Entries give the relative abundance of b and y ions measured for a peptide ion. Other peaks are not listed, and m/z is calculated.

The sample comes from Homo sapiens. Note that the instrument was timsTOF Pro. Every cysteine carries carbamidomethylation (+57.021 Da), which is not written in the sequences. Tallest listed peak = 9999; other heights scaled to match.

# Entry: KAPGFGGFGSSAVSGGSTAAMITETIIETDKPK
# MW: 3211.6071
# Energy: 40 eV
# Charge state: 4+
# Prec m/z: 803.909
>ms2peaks
372.261/9999 = y3+
953.496/8495 = y18++
717.378/7743 = y6+
453.727/6772 = b10++
522.800/6772 = y9++
501.282/6557 = b5+
913.431/6020 = b21++
532.762/5912 = b12++
830.462/5912 = y7+
847.910/5805 = b20++
558.303/5698 = b6+
410.211/5483 = b9++
472.277/5483 = y8++
1163.584/5375 = b13+
487.287/5161 = y4+
1075.057/5161 = y21++
694.388/5053 = y12++
244.166/4946 = y2+
415.735/4838 = y7++
582.296/4516 = b13++
812.392/4516 = b19++
497.243/4194 = b11++
924.985/4194 = y17++
819.415/4087 = b9+
943.546/4087 = y8+
615.325/3979 = b7+
1110.575/3872 = y22++
1274.684/3872 = y11+
1025.522/3440 = y20++
795.426/3225 = y14++
297.192/3010 = b3+
726.349/2903 = b17++
982.006/2688 = y19++
762.393/2580 = b8+
1173.636/2580 = y10+
251.145/2258 = b5++
881.469/2258 = y16++
776.873/1290 = b18++
1135.542/1290 = b25++
906.447/1183 = b10+
1044.594/1183 = y9+
1064.516/1183 = b12+
588.335/1075 = y5+
993.479/1075 = b11+

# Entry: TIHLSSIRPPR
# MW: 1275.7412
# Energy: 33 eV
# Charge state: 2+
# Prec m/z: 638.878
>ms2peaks
369.224/9999 = y3+
352.198/9608 = b3+
639.346/5825 = b6+
908.531/5434 = b8+
465.282/4174 = b4+
925.558/3884 = y8+
725.442/3786 = y6+
812.474/3398 = y7+
638.410/3108 = y5+
552.314/2330 = b5+
752.430/2136 = b7+
525.326/1359 = y4+
1062.617/1068 = y9+
215.139/971 = b2+

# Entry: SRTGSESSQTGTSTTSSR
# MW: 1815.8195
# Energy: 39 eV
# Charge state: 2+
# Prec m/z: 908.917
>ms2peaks
489.242/9999 = b5+
349.183/8964 = y3+
796.380/5000 = y8+
551.278/4138 = y5+
638.310/3794 = y6+
618.284/1723 = b6+

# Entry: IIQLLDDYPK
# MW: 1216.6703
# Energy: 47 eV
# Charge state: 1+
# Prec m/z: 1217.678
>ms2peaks
811.456/9999 = b7+
407.229/9599 = y3+
355.234/8197 = b3+
522.256/7597 = y4+
581.402/5800 = b5+
1104.594/5800 = y9+
863.451/4199 = y7+
974.519/2400 = b8+
468.318/1999 = b4+
750.367/1999 = y6+

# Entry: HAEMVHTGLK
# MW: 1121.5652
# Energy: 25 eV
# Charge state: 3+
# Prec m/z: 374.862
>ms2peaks
469.186/9999 = b4+
568.255/6591 = b5+
338.146/5786 = b3+
278.166/4753 = y5++
353.160/3586 = b6++
432.195/3318 = b8++
555.325/3183 = y5+
418.266/3139 = y4+
317.218/2824 = y3+
403.684/2734 = b7++
209.103/2646 = b2+
393.221/2108 = y7++
705.314/2108 = b6+
863.383/1166 = b8+
785.434/897 = y7+
654.393/538 = y6+

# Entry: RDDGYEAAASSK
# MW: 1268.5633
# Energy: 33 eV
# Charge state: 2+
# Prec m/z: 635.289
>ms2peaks
234.145/9999 = y2+
463.251/9159 = y5+
807.327/5512 = b7+
387.162/5234 = b3+
607.247/4953 = b5+
444.184/4580 = b4+
736.290/4299 = b6+
1036.433/4111 = b10+
321.177/3830 = y3+
392.214/3457 = y4+
878.364/2430 = b8+
949.401/1121 = b9+

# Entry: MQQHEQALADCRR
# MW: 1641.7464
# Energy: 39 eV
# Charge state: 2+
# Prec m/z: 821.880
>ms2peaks
782.325/9999 = b6+
331.220/8593 = y2+
491.251/7655 = y3+
606.278/5468 = y4+
654.266/5312 = b5+
525.224/3750 = b4+
1118.537/3593 = y9+
966.446/1562 = b8+
1152.510/1562 = b10+

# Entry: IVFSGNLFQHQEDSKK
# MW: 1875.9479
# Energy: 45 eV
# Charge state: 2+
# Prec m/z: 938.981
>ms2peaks
477.267/9999 = y4+
362.240/8749 = y3+
731.409/8212 = b7+
871.427/7499 = y7+
360.228/7055 = b3+
999.485/6874 = y8+
275.208/6069 = y2+
734.368/5981 = y6+
1664.803/4643 = y14+
1259.638/4284 = y10+
213.160/4106 = b2+
878.477/3215 = b8+
1146.554/3215 = y9+
1006.536/3125 = b9+
1517.734/2232 = y13+
618.325/2142 = b6+
1400.696/2142 = b12+
1430.702/2142 = y12+
447.260/1875 = b4+
1143.595/1786 = b10+
606.309/893 = y5+
1515.723/893 = b13+

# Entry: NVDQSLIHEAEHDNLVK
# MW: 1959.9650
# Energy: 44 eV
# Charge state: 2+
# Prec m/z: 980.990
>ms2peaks
473.308/9999 = y4+
770.404/8861 = b7+
854.437/8734 = y7+
329.146/7089 = b3+
457.204/6581 = b4+
544.236/6327 = b5+
657.320/6327 = b6+
588.335/6074 = y5+
1602.714/4431 = b14+
1054.516/4177 = y9+
925.474/3291 = y8+
1373.644/3164 = b12+
1191.575/3037 = y10+
907.463/2658 = b8+
1304.659/1393 = y11+
725.394/1266 = y6+

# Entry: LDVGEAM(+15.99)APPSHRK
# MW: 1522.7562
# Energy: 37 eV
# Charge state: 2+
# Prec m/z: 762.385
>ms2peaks
514.251/9999 = b5+
1295.652/9750 = y12+
900.413/7655 = b9+
939.483/7406 = y8+
385.208/6542 = b4+
997.466/5800 = b10+
1010.520/5307 = y9+

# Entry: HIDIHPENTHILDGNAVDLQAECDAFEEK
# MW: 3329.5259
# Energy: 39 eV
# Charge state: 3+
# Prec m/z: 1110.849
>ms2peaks
713.373/9999 = b6+
938.969/6855 = b17++
479.261/5712 = b4+
1053.024/5239 = b19++
889.434/4951 = b16++
366.177/4284 = b3+
1027.404/4094 = y8+
1098.441/3713 = y9+
597.786/3237 = b10++
768.384/3237 = b13++
654.328/2856 = b11++
623.304/2475 = y5+
1454.610/2475 = y12+
616.320/2380 = b5+
1012.449/1238 = y18++
996.482/952 = b18++
1226.499/952 = y10+
1354.622/952 = b24++

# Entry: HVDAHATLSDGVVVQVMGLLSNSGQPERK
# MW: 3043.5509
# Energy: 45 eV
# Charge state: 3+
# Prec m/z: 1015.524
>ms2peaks
880.443/9999 = b17++
602.291/9262 = b12++
552.757/8422 = b11++
423.199/7787 = b4+
701.360/7577 = b14++
352.162/7367 = b3+
524.246/7367 = b10++
1285.686/6313 = y12+
237.135/6210 = b2+
1022.038/6103 = b20++
801.421/5790 = y7+
822.430/5790 = y15++
643.347/5683 = y12++
303.214/5263 = y2+
529.309/5263 = y4+
657.368/5263 = y5+
765.389/5263 = b15++
758.401/5156 = y14++
651.826/5053 = b13++
708.867/4526 = y13++
1347.206/4421 = y26++
1115.580/3684 = y10+
631.295/3369 = b6+
1416.726/3264 = y13+
1065.554/2842 = b21++
560.258/2632 = b5+
921.499/2632 = y17++
1104.507/2420 = b11+
915.464/2210 = y8+
908.954/1578 = b18++
1302.644/1263 = b13+
814.923/1158 = b16++
1311.687/1158 = y25++
1002.496/1053 = y9+